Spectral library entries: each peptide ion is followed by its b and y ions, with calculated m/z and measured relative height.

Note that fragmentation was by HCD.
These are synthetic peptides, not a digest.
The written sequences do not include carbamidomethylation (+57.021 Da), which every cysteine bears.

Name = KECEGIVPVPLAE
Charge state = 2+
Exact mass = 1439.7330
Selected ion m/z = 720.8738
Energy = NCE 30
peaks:
429.234 / 999 (y4)
1012.513 / 599 (b9)
816.392 / 370 (b7)
219.098 / 230 (y2)
625.356 / 130 (y6)
717.324 / 130 (b6)
555.287 / 120 (b10++)
457.226 / 100 (b8++)
148.060 / 90 (y1)
913.445 / 60 (b8)
724.424 / 50 (y7)
1222.650 / 50 (b11)
506.760 / 40 (b9++)
332.182 / 30 (y3)
408.700 / 30 (b7++)
528.303 / 20 (y5)
547.218 / 20 (b4)
611.829 / 20 (b11++)
604.240 / 10 (b5)
647.347 / 10 (b12++)

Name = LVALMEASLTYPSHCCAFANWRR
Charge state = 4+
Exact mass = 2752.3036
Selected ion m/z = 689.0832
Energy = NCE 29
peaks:
781.349 / 999 (y12++)
913.404 / 849 (y14++)
213.160 / 579 (b2)
1013.462 / 569 (y16++)
1048.981 / 549 (y17++)
284.197 / 480 (b3)
862.880 / 390 (y13++)
1113.502 / 370 (y18++)
969.946 / 280 (y15++)
1179.022 / 220 (y19++)
521.235 / 130 (y12+++)
699.656 / 100 (y17+++)
316.175 / 90 (y4++)
786.351 / 90 (y19+++)
742.670 / 80 (y18+++)
675.977 / 70 (y16+++)
175.119 / 60 (y1)
397.281 / 60 (b4)
620.777 / 60 (y9++)
732.822 / 60 (y11++)
847.724 / 60 (y21+++)
575.589 / 50 (y13+++)
920.485 / 50 (y7)
528.321 / 40 (b5)
824.045 / 40 (y20+++)
646.967 / 30 (y15+++)
657.364 / 30 (b6)

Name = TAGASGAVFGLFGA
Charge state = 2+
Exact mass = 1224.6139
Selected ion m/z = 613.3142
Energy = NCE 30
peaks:
294.145 / 999 (y3)
147.076 / 849 (y2)
819.400 / 500 (b10)
932.484 / 330 (b11)
615.310 / 200 (b8)
173.092 / 160 (b2)
516.241 / 150 (b7)
611.319 / 130 (y6)
445.204 / 60 (b6)
388.183 / 50 (b5)
464.250 / 50 (y5)
762.378 / 50 (b9)
301.151 / 40 (b4)

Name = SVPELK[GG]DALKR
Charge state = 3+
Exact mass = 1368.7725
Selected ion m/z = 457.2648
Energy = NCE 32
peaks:
592.343 / 999 (y9++)
479.296 / 330 (y7++)
543.817 / 210 (y8++)
602.362 / 210 (y5)
957.584 / 200 (y7)
175.119 / 150 (y1)
487.335 / 140 (y4)
844.500 / 140 (y6)
187.108 / 130 (b2)
244.171 / 100 (y4++)
303.214 / 100 (y2)
422.754 / 90 (y6++)
1086.627 / 90 (y8)
416.298 / 70 (y3)
208.653 / 20 (y3++)
284.160 / 20 (b3)